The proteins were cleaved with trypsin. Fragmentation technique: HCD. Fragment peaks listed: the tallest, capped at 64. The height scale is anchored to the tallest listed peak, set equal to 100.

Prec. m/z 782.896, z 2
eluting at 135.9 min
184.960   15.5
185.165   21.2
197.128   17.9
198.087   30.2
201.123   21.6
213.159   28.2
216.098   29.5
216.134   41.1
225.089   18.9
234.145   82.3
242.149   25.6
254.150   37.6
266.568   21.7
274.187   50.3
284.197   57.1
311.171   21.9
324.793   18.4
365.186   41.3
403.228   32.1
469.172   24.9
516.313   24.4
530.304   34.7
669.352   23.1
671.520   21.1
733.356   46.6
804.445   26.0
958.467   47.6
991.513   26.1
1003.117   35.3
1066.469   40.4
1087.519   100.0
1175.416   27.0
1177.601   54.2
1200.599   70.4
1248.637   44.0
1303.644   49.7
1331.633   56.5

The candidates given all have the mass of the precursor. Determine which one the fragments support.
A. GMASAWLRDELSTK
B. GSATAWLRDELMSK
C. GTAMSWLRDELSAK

GSATAWLRDELMSK, labeled B.

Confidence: 99%
Marked peaks: 198.087 b3-H2O+; 216.098 b3+; 216.134 y2-H2O+; 234.145 y2+; 365.186 y3+; 958.467 b9+; 991.513 y8+; 1087.519 b10+; 1177.601 y9+; 1200.599 b11+; 1248.637 y10+; 1303.644 a12+; 1331.633 b12+